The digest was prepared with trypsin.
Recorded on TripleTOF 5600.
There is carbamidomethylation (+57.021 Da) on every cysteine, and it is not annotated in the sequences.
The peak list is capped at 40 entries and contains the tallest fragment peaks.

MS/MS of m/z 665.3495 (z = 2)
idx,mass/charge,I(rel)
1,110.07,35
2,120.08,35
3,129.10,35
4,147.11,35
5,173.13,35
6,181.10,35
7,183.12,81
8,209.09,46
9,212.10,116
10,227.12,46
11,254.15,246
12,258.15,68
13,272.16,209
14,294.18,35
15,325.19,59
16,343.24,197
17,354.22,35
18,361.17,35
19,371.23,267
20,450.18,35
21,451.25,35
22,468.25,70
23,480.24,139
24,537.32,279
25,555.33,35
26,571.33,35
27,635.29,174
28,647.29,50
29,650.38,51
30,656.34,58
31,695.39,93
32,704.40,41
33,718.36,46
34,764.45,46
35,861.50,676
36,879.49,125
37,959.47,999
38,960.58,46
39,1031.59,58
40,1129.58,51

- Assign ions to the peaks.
  b9 959.47, b9-H3PO4 861.50, y5-H3PO4 537.32, b4 371.23, b3-H2O 254.15, b3 272.16, a4 343.24, y5 635.29, y8²⁺ 480.24, b2-H2O 183.12, internal SAV 258.15, internal PNI 325.19, parent-H2O²⁺ 656.34, y10-H3PO4 1031.59, y10 1129.58, y7-H3PO4 764.45, y9-H3PO4 960.58, a2 173.13, y3-NH3 354.22

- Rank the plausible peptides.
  {"ISAVPNIPS[Phospho]PVR": 0.99}

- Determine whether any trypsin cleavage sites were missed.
  No.

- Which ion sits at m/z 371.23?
  The ion b4 gives the peak at m/z 371.23; it corresponds to the first 4 residues (ISAV), charge 1+.

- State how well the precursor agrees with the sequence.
  The theoretical value, m/z 665.3500, yields a relative error of -0.7 ppm.